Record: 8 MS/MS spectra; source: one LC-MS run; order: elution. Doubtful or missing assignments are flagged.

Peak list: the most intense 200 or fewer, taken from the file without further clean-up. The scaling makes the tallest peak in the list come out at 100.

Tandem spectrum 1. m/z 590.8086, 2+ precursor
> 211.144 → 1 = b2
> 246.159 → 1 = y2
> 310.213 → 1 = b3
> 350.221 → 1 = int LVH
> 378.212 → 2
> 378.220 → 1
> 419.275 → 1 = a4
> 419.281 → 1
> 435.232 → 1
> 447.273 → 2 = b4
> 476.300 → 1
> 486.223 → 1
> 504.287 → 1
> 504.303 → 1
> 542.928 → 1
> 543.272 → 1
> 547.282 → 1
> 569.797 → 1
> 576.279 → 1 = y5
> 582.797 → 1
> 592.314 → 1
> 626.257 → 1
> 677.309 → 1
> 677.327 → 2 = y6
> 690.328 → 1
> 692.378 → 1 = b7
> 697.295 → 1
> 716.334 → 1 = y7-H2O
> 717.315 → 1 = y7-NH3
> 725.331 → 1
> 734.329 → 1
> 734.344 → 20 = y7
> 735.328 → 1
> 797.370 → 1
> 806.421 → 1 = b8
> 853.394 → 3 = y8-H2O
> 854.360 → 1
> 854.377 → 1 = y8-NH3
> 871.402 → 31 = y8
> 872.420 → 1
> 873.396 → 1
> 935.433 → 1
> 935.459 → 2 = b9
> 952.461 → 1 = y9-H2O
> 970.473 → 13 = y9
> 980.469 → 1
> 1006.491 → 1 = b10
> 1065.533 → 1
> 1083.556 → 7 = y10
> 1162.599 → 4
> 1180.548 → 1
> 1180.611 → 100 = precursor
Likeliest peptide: PLVHGTSNEAR
Confidence in the match: 99%
Next best: none found
Explained intensity: 91%; Observed mass: 1179.603 Da

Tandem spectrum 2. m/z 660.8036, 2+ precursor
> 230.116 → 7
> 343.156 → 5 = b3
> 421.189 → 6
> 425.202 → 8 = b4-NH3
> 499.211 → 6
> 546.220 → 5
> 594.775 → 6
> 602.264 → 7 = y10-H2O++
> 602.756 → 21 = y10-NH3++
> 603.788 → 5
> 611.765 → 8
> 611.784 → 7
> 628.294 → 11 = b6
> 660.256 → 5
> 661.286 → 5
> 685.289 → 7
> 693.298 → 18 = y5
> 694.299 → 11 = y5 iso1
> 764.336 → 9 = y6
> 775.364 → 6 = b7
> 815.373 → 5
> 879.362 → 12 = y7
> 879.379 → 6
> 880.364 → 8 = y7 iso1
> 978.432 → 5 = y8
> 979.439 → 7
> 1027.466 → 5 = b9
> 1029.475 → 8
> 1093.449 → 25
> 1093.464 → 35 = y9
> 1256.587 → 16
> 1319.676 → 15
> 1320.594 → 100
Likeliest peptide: VQDVDAFHDM[Oxidation]K
Confidence in the match: 99%
Next best: none found
Explained intensity: 39%; Observed mass: 1319.593 Da

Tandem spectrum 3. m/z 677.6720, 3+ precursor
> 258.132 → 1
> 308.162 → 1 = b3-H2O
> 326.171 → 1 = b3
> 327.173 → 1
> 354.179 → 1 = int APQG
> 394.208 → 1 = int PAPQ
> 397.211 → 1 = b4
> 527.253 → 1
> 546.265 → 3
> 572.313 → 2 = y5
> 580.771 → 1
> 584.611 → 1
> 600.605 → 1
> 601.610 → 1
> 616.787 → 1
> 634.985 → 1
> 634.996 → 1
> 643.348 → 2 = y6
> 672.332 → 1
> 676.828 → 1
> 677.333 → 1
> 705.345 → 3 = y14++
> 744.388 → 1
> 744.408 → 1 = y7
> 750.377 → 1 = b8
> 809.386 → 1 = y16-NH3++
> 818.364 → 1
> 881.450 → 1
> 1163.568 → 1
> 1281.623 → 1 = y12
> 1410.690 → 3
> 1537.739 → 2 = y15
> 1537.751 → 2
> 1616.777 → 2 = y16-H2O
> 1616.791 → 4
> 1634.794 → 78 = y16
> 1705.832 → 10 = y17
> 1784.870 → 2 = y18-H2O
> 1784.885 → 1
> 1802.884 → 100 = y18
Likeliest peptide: EVPAPQGAVEGDHTAPTQAR
Confidence in the match: 90%
Next best: none found
Explained intensity: 89%; Observed mass: 2029.994 Da

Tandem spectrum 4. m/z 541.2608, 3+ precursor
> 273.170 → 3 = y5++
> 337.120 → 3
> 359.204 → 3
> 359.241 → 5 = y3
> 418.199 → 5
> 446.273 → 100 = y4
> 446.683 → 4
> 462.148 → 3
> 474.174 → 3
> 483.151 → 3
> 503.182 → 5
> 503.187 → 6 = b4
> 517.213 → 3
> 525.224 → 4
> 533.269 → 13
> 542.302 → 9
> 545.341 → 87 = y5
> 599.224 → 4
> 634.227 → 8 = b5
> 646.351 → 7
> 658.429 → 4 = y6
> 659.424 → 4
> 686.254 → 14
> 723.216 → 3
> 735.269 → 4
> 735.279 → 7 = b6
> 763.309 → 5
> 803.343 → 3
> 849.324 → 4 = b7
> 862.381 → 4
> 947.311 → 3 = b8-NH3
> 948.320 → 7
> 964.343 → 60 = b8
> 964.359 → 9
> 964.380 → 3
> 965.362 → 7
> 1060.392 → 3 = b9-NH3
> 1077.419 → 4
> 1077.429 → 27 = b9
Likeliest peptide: DYSHMTNDLVSAIR
Confidence in the match: 99%
Next best: none found
Explained intensity: 70%; Observed mass: 1620.761 Da

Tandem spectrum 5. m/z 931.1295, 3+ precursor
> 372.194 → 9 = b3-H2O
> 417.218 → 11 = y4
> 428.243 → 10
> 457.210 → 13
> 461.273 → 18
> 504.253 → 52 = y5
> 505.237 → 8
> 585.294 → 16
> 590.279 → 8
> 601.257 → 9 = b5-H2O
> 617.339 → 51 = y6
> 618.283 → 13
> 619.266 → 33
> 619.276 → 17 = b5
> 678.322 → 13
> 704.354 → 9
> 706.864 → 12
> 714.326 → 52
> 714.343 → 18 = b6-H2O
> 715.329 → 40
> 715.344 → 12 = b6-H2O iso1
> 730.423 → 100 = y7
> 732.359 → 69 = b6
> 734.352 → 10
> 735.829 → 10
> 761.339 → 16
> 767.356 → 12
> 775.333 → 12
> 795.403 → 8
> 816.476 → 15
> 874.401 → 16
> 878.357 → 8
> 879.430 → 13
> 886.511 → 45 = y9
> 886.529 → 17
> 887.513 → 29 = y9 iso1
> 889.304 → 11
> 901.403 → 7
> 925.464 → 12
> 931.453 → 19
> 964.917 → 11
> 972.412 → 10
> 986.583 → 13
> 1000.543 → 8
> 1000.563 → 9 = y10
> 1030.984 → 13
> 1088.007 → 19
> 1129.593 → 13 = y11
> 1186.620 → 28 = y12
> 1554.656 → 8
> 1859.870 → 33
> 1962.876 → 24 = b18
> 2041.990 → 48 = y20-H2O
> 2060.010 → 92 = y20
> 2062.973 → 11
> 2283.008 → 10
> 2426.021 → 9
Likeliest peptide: EFIDNLPQGFDTEVGENGVLLSGGQR
Confidence in the match: 90%
Next best: none found
Explained intensity: 52%; Observed mass: 2790.367 Da

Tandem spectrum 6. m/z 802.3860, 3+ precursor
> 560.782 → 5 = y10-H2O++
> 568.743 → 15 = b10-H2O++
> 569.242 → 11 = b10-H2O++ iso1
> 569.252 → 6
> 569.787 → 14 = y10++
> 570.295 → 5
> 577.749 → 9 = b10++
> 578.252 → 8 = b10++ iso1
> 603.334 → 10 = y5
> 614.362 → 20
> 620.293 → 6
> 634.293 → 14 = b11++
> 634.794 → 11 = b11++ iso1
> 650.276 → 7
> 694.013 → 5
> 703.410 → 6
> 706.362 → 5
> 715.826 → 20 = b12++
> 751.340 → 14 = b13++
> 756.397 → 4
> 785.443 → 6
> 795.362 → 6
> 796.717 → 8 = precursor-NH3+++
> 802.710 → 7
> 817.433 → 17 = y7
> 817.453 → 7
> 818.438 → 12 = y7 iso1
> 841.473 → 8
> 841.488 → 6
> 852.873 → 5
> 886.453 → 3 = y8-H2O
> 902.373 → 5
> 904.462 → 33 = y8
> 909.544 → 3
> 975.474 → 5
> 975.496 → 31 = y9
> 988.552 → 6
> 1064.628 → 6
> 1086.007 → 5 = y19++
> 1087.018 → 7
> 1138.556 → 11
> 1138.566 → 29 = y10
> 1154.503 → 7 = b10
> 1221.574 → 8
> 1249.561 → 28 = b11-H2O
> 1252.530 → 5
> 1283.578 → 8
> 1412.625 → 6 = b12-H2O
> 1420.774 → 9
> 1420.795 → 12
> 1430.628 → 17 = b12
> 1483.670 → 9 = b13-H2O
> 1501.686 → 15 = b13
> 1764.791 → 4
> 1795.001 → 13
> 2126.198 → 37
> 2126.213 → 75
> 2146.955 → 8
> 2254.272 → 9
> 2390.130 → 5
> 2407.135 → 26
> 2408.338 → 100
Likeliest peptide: YAFTDHFNASLYASDVEDVLK
Confidence in the match: 90%
Next best: none found
Explained intensity: 43%; Observed mass: 2404.136 Da

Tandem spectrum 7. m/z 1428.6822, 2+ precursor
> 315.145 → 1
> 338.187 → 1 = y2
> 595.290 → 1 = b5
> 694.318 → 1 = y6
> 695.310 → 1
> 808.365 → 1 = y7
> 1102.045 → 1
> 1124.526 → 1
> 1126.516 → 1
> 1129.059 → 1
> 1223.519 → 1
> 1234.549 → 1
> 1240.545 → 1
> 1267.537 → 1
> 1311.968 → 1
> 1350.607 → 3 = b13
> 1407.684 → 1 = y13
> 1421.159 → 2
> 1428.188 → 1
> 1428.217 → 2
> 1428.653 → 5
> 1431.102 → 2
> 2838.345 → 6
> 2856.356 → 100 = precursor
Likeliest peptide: FTFAQGVDANNNAVIAVNTTNPDGSYR
Confidence in the match: 60%
Next best: none found
Observed mass: 2855.350 Da

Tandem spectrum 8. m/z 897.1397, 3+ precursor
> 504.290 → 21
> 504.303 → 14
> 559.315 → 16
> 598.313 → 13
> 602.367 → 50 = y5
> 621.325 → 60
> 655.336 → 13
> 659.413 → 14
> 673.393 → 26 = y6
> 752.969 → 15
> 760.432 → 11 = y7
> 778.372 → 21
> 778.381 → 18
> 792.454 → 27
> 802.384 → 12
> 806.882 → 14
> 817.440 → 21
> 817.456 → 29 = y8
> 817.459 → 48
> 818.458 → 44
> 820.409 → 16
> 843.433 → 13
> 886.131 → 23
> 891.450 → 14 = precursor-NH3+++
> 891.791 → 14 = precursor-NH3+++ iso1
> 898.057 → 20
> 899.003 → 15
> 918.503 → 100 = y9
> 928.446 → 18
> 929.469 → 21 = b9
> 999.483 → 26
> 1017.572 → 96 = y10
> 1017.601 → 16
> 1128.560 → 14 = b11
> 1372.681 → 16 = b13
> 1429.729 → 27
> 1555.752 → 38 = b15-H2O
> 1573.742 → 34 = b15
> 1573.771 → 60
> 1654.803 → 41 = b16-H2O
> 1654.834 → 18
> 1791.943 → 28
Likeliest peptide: QLGLSSEDVAQIMNSVVTGSAVTQVR
Confidence in the match: 90%
Next best: none found
Explained intensity: 44%; Observed mass: 2688.397 Da

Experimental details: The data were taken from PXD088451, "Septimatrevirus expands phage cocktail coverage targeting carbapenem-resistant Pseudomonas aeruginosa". Enzymatic digestion was performed using trypsin. The instrument was timsTOF HT.